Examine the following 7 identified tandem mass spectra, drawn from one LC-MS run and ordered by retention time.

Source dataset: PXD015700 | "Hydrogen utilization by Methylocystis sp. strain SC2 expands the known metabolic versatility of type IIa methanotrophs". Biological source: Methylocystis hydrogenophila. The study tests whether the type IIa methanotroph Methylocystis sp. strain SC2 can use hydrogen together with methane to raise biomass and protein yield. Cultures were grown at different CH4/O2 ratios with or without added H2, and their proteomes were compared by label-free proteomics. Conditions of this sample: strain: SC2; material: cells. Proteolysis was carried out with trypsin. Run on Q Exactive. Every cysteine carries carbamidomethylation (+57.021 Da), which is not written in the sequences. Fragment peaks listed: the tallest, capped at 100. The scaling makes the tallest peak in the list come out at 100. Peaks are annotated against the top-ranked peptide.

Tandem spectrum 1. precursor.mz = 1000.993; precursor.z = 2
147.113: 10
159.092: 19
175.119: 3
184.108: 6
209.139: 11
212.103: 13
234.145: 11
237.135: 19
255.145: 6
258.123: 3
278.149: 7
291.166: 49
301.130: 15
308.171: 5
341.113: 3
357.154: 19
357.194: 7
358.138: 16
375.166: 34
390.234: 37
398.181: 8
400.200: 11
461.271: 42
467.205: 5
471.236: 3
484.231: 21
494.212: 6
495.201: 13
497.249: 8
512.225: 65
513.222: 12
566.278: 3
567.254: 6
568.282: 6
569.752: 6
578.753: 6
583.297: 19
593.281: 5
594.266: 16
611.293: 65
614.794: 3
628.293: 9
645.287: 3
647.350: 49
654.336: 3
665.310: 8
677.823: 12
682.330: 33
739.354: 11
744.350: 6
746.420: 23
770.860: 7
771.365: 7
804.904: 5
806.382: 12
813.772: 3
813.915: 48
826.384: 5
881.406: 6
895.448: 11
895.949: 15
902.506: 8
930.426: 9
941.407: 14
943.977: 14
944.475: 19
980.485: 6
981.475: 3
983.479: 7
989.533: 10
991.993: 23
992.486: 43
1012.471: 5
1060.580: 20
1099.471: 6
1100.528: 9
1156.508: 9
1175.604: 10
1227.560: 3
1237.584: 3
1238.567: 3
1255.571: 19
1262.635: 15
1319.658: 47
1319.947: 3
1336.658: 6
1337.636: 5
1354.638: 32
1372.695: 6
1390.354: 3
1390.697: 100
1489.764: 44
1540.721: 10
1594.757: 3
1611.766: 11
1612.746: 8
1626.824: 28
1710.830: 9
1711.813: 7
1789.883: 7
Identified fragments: {"y15": 1390.697, "b5": 611.293, "b4": 512.225, "y3": 291.166, "y6": 647.350, "y17 2+": 813.915, "y14": 1319.658, "y16": 1489.764, "p-NH3 2+": 992.486, "y5": 461.271, "y4": 390.234, "b3": 375.166, "b6": 682.330, "b14": 1354.638, "y17": 1626.824, "y7": 746.420, "p-H2O 2+": 991.993, "a4": 484.231, "y11": 1060.580, "b3-H2O": 357.154, "b13": 1255.571, "a5": 583.297, "y19 2+ isotope": 944.475, "immonium W": 159.092, "int(HV)": 237.135, "b3-NH3": 358.138, "b5-NH3": 594.266, "int(YH)": 301.130, "y13": 1262.635, "y18 2+ isotope": 895.949, "b9": 941.407, "y19 2+": 943.977, "b4-NH3": 495.201, "b2": 212.103, "b16 2+": 806.382, "b14 2+": 677.823, "b7": 739.354, "y18 2+": 895.448, "y2": 234.145, "int(HV-CO)": 209.139, "b16": 1611.766, "int(YHV)": 400.200, "b15": 1540.721, "y1": 147.113, "y10": 989.533, "y12": 1175.604, "b13 2+": 628.293, "b17": 1710.830, "b12": 1156.508, "int(PYHV)": 497.249, "y9": 902.506, "b6-NH3": 665.310, "int(PYH)": 398.181, "b15 2+ isotope": 771.365, "y18": 1789.883, "int(VWA)": 357.194, "b15 2+": 770.860, "b4-H2O": 494.212, "b11": 1099.471, "y15-H2O": 1372.695, "b12 2+": 578.753, "a2": 184.108, "b12-H2O 2+": 569.752, "b5-H2O": 593.281, "y17-H2O 2+": 804.904, "int(HVA)": 308.171, "b8": 826.384, "int(WA)": 258.123, "a6": 654.336, "int(YHVA)": 471.236}
Ranked matches:
* NPYHVAGSDASGVVWAVGSK [0.99]
Modified residues: none
Source protein: Crotonyl-CoA carboxylase/reductase (ccrA, A0ABX6EJE4)

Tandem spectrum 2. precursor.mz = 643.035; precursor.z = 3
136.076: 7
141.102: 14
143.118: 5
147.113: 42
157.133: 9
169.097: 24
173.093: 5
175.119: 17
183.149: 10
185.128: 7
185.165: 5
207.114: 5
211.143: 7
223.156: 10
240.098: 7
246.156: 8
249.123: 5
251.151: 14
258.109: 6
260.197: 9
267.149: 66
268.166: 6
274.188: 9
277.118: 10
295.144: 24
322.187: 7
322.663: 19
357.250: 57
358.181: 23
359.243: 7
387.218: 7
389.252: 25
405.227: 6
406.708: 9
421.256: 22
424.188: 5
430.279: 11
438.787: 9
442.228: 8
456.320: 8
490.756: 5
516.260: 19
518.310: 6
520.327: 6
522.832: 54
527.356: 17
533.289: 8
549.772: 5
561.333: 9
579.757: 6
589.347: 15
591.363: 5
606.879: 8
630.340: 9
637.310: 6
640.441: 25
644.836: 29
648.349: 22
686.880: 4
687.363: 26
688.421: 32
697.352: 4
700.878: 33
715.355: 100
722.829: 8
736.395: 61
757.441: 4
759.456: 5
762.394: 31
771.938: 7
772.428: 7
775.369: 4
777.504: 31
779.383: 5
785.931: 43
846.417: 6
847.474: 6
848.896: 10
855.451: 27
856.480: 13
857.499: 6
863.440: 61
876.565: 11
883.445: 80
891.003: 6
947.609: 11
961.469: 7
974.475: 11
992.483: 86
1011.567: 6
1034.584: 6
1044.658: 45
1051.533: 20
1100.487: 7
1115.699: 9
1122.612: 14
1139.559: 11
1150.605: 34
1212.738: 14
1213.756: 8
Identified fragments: {"b6": 715.355, "b8": 883.445, "b14 2+": 736.395, "y3": 357.250, "y10 2+": 522.832, "y10": 1044.658, "b15 2+": 785.931, "y1": 147.113, "b11": 1150.605, "b13 2+": 700.878, "y7": 777.504, "a8": 855.451, "a6": 687.363, "y7 2+": 389.252, "y6": 640.441, "int(AP)": 169.097, "b6 2+": 358.181, "int(AVHL)": 421.256, "b10": 1051.533, "b4": 516.260, "b5 2+": 322.663, "y5": 527.356, "int(PAVHLA)": 589.347, "int(HL)": 251.151, "y12": 1212.738, "int(AP-CO)": 141.102, "a11": 1122.612, "y8-NH3 2+": 430.279, "y8": 876.565, "y9": 947.609, "int(PL-CO)": 183.149, "int(HL-CO)": 223.156, "y8 2+": 438.787, "b7 2+": 406.708, "y2": 260.197, "y11": 1115.699, "int(LA-CO)": 157.133, "y4": 456.320, "b8 2+": 442.228, "y12 2+": 606.879, "int(HLA)": 322.187, "int(LA)": 185.128, "b3": 387.218, "int(EQ-H2O)": 240.098, "int(PL)": 211.143, "b17 2+": 891.003, "int(PAVHL)": 518.310, "int(PAV)": 268.166, "int(EQ)": 258.109, "int(PAVH)": 405.227, "b9 2+": 490.756, "b6-H2O": 697.352}
Ranked matches:
* RVMEQAPAPAVHLAVPLK [0.99]
Modified residues: none
Source protein: DNA polymerase I (polA, A0ABX6EL63)

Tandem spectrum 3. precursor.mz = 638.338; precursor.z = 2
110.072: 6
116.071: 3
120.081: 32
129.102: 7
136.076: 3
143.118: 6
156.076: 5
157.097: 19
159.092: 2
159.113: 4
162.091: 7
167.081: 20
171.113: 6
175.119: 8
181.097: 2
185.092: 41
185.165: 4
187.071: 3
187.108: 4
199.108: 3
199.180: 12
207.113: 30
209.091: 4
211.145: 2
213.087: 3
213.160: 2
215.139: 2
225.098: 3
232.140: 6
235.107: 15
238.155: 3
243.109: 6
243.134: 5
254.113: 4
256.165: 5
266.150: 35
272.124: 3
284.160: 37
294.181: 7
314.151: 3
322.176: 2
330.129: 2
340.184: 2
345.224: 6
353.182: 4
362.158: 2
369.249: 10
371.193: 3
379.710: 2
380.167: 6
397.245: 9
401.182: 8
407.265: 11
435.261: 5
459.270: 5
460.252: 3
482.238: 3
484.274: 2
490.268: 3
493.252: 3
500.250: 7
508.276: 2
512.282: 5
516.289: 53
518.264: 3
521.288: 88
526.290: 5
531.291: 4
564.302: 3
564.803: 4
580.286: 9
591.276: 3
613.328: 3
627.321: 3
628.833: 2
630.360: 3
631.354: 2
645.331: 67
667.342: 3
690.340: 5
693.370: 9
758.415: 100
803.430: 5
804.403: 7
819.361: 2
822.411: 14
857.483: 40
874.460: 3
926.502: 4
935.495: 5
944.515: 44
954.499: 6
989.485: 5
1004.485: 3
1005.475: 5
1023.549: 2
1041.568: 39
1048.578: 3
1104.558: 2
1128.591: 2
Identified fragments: {"y7": 758.415, "y10 2+": 521.288, "y6": 645.331, "y5": 516.289, "y9": 944.515, "int(SP)": 185.092, "y8": 857.483, "y10": 1041.568, "int(PSV)": 284.160, "int(PSV-H2O)": 266.150, "immonium F": 120.081, "a2": 207.113, "int(SP-H2O)": 167.081, "int(SP-CO)": 157.097, "b2": 235.107, "int(PSVI)": 397.245, "b4-H2O": 401.182, "y1": 175.119, "b5-H2O": 500.250, "y2": 232.140, "int(LG-CO)": 143.118, "y3": 345.224, "int(LG)": 171.113, "int(IE)": 243.134, "y10-H2O 2+": 512.282, "int(PSVIE)": 526.290, "y4": 459.270, "int(SV)": 187.108, "int(VI-CO)": 185.165, "y9-H2O": 926.502, "int(SV-CO)": 159.113, "int(SPS-H2O)": 254.113, "y11 2+": 564.803, "int(EG)": 187.071, "y6-H2O": 627.321, "a5": 490.268, "y7-NH3 2+": 371.193, "int(SPS)": 272.124, "b3-H2O": 314.151, "b5": 518.264, "int(VI)": 213.160, "y10-H2O": 1023.549, "y11": 1128.591, "y7 2+": 379.710, "int(IE-CO)": 215.139}
Ranked matches:
* FSPSVIEGNLGR [0.99]
Modified residues: none
Source protein: LexA repressor (lexA, A0ABX6ENY9)

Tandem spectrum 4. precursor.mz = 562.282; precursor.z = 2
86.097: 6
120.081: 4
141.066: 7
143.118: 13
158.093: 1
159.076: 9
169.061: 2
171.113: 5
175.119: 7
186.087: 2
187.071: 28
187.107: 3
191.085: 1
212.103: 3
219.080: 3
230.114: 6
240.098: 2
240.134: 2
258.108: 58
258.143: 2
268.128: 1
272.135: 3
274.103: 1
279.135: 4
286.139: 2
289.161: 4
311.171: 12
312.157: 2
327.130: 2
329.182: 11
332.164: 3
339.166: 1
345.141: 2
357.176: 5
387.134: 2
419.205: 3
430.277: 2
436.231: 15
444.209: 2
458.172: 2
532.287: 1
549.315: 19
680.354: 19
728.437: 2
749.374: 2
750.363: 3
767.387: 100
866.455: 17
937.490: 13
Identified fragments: {"y6": 767.387, "b3": 258.108, "b2": 187.071, "y5": 680.354, "y4": 549.315, "y7": 866.455, "y3": 436.231, "int(AV-CO)": 143.118, "y8": 937.490, "a4": 329.182, "a2": 159.076, "y1": 175.119, "immonium L/I": 86.097, "a3": 230.114, "int(AV)": 171.113, "b4": 357.176, "y2": 289.161, "immonium F": 120.081, "y3-NH3": 419.205, "y6-NH3": 750.363, "int(SM)": 219.080, "int(VS)": 187.107, "y2-NH3": 272.135, "y5-NH3 2+": 332.164, "int(AVS)": 258.143, "y6-H2O": 749.374, "b2-H2O": 169.061, "int(AVS-H2O)": 240.134, "b3-H2O": 240.098, "b5": 444.209, "int(DAV)": 286.139, "int(SM-CO)": 191.085, "y1-NH3": 158.093, "b4-H2O": 339.166, "y4-NH3": 532.287}
Ranked matches:
* ADAVSMIFNR [0.99]
Modified residues: none
Source protein: Cytochrome c domain-containing protein (LMG27198_11230, A0A9W6GSN4)

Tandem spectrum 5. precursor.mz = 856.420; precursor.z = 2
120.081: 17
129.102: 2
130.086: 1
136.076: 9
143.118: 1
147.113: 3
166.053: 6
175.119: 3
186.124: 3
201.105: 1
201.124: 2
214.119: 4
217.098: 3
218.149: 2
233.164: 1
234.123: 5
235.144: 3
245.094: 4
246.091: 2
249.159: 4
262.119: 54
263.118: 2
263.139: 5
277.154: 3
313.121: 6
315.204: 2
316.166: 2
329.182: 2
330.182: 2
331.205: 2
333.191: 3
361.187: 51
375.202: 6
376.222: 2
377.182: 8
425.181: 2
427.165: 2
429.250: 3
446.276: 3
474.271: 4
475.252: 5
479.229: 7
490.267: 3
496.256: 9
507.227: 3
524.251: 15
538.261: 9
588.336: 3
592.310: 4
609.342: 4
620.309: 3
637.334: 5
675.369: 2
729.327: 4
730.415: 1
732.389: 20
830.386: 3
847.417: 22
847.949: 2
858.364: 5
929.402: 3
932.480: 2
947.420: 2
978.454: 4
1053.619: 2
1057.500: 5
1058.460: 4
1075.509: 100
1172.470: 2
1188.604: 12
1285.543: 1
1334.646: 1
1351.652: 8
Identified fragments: {"y10": 1075.509, "b2": 262.119, "b3": 361.187, "y8": 847.417, "y7": 732.389, "immonium F": 120.081, "b4": 524.251, "a4": 496.256, "y10 2+": 538.261, "immonium Y": 136.076, "int(NVY)": 377.182, "y12": 1351.652, "a2": 234.123, "b5": 637.334, "int(VY)": 263.139, "y10-H2O": 1057.500, "y4": 475.252, "y9": 978.454, "a5": 609.342, "int(YI-CO)": 249.159, "b2-NH3": 245.094, "int(NV)": 214.119, "int(YI)": 277.154, "b4-NH3": 507.227, "int(NVYI)": 490.267, "y5": 588.336, "b5-NH3": 620.309, "int(NV-CO)": 186.124, "a3": 333.191, "y1": 147.113, "int(VY-CO)": 235.144, "y8-NH3": 830.386, "y1-H2O": 129.102, "int(VYI)": 376.222, "y2": 218.149, "y2-NH3": 201.124, "y3-H2O": 329.182, "y6": 675.369, "y1-NH3": 130.086}
Ranked matches:
* FNVYIPMDGSLQEAK [0.99]
Modified residues: none

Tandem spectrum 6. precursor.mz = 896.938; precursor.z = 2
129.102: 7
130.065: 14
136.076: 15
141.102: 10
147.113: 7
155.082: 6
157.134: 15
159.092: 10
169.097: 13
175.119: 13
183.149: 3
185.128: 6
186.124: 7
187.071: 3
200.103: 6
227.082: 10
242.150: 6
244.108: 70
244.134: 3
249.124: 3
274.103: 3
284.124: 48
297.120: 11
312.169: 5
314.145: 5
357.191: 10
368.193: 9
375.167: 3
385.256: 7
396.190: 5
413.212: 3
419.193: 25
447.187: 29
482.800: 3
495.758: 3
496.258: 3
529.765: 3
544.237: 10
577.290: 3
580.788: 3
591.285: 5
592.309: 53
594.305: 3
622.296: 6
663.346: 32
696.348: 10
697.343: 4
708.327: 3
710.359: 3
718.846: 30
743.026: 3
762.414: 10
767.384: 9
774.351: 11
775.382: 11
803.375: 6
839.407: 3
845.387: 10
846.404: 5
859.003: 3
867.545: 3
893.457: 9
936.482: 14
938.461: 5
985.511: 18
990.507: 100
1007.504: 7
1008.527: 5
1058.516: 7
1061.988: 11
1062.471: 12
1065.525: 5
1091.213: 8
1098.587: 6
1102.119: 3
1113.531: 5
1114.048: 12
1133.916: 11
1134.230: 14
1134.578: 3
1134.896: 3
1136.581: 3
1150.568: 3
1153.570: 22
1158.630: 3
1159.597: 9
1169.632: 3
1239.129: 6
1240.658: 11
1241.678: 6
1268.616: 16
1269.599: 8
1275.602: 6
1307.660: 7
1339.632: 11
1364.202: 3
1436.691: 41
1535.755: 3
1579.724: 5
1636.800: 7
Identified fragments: {"y9": 990.507, "b2": 244.108, "y5": 592.309, "int(PAD)": 284.124, "y13": 1436.691, "y6": 663.346, "y13 2+": 718.846, "int(PADY)": 447.187, "y10": 1153.570, "immonium Y": 136.076, "int(PA)": 169.097, "a7": 775.382, "y12": 1339.632, "immonium W": 159.092, "int(PA-CO)": 141.102, "int(PADYP)": 544.237, "b3": 357.191, "y7": 762.414, "y8": 893.457, "y1": 147.113, "y1-H2O": 129.102, "b6-H2O": 622.296, "b7": 803.375, "int(PMVAP)": 496.258, "y9 2+": 495.758, "int(AD)": 187.071, "y10 2+": 577.290, "int(PNY)": 375.167}
Ranked matches:
* WGLPADYPMVAPNYAK [0.99]
Modified residues: none

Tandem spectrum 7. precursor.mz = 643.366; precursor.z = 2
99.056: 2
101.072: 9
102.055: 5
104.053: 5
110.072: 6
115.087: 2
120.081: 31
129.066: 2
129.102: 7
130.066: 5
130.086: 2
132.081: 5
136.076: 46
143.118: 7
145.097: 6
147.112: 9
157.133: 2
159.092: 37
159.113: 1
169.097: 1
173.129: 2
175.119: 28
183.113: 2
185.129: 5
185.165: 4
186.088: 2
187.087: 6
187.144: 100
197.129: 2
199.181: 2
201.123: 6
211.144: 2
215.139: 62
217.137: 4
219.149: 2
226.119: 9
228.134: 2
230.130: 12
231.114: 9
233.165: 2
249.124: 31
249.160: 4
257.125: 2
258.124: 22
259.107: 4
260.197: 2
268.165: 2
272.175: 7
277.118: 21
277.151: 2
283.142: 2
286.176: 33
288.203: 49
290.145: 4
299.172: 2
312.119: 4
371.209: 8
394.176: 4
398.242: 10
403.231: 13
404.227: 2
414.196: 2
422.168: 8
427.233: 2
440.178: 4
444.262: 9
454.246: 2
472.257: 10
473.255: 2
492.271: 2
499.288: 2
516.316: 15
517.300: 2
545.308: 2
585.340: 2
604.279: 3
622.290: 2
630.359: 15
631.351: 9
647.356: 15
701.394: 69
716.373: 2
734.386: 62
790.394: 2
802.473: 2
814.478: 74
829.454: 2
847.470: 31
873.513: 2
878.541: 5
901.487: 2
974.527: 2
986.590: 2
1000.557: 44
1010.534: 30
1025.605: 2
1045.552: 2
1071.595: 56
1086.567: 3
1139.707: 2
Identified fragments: {"a2": 187.144, "y7": 814.478, "y6": 701.394, "b2": 215.139, "y9": 1071.595, "y2": 288.203, "y8": 1000.557, "immonium W": 159.092, "b3": 286.176, "y1": 175.119, "int(AW)": 258.124, "y5": 630.359, "y4": 516.316, "y3": 403.231, "int(AW-CO)": 230.130, "b4": 472.257, "a4": 444.262, "int(LAW)": 371.209, "int(LA)": 185.129, "int(NL)": 228.134, "b4-H2O": 454.246, "int(LA-CO)": 157.133, "int(AN)": 186.088, "b2-H2O": 197.129, "int(LAN)": 299.172, "y4-NH3": 499.288, "b3-H2O": 268.165, "int(ANLD)": 414.196, "y8-NH3 2+": 492.271, "b5": 585.340}
Ranked matches:
* TLAWLANLDLR [0.99]
Modified residues: none
Another precursor seems to contribute: EFYLSMLIDR (2+, m/z 643.83): b2 277.118, y2 290.145, y5 647.356, y6 734.386, y7 847.470, y8 1010.534